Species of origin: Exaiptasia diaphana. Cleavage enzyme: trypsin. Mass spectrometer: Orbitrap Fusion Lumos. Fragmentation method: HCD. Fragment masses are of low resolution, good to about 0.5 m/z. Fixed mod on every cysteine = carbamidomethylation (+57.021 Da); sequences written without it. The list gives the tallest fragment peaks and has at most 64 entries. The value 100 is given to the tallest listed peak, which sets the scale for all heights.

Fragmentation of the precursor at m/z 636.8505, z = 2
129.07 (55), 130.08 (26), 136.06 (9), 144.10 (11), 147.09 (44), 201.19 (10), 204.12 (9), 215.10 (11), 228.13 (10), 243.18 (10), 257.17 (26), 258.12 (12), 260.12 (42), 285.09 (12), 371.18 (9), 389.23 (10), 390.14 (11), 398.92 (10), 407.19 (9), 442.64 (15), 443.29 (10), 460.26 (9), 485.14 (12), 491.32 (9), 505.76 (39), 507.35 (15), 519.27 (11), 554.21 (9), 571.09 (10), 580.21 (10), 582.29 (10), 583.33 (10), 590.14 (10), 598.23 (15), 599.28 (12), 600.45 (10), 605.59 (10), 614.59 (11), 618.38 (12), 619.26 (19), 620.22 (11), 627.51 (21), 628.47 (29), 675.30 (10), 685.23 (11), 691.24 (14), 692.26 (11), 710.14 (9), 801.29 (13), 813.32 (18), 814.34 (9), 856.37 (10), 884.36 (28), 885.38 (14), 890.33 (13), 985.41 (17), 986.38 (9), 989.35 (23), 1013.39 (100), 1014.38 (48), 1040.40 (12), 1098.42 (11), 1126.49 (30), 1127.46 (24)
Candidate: ARQELSQAELK (prob. 0.99)
Monoisotopic mass: 1271.6834 Da | Precursor error: +2.4 ppm | Cleavages seen: 8 of 10 | Species: Exaiptasia diaphana | Order not fixed by the main ion series: A1-R2, Q3-E4
Explained peaks:
129.07 55 y1-H2O
130.08 26 none
136.06 9 none
144.10 11 none
147.09 44 y1
201.19 10 none
204.12 9 none
215.10 11 none
228.13 10 b2
243.18 10 none
257.17 26 none
258.12 12 none
260.12 42 y2
285.09 12 none
371.18 9 y3-H2O
389.23 10 y3
390.14 11 none
398.92 10 none
407.19 9 none
442.64 15 none
443.29 10 none
460.26 9 y4
485.14 12 b4
491.32 9 none
505.76 39 none
507.35 15 none
519.27 11 none
554.21 9 none
571.09 10 none
580.21 10 b5-H2O
582.29 10 none
583.33 10 none
590.14 10 none
598.23 15 b5
599.28 12 none
600.45 10 none
605.59 10 none
614.59 11 none
618.38 12 none
619.26 19 none
620.22 11 none
627.51 21 none
628.47 29 none
675.30 10 y6
685.23 11 b6
691.24 14 none
692.26 11 none
710.14 9 none
801.29 13 none
813.32 18 b7
814.34 9 b7 iso1
856.37 10 a8
884.36 28 b8
885.38 14 b8 iso1
890.33 13 none
985.41 17 a9
986.38 9 none
989.35 23 none
1013.39 100 b9
1014.38 48 b9 iso1
1040.40 12 none
1098.42 11 none
1126.49 30 b10
1127.46 24 b10 iso1